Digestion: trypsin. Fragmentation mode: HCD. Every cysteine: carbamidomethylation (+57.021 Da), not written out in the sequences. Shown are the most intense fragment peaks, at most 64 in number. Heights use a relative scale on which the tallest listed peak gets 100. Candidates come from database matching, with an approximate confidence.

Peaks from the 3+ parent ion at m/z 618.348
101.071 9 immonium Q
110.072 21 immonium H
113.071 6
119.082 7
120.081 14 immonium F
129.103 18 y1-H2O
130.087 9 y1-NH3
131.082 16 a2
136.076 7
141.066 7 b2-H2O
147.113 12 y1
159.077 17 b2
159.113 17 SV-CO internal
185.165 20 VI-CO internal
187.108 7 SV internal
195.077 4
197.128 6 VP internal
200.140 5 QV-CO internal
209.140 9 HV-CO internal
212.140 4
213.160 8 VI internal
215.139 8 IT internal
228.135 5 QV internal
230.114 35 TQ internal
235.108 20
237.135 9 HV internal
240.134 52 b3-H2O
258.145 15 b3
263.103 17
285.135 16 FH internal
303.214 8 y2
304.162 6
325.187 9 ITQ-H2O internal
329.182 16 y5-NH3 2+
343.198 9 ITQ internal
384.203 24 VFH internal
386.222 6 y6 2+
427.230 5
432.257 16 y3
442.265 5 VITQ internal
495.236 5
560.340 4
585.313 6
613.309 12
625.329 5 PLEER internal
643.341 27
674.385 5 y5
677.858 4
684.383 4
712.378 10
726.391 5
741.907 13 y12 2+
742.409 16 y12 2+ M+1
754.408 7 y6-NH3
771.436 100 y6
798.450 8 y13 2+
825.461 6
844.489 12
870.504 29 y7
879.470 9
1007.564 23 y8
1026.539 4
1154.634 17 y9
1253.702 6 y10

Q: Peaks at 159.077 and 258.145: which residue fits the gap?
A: gap=99.068; residue=valine (V); residue mass=99.068

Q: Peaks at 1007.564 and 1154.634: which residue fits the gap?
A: The difference is 147.070, which corresponds to phenylalanine (F), residue mass 147.068.

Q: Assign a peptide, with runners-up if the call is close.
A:
* ASVITQVFHVPLEERK (prob. 99%)

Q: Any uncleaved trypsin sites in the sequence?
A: Missed after R15; count 1.

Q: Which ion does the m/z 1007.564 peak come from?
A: The peak at m/z 1007.564 is y8: the last 8 residues (HVPLEERK), charge 1+.

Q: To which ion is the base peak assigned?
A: At m/z 771.436 the ion is y6, which denotes the last 6 residues (PLEERK), charge 1+.

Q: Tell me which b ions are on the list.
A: b2 and b3.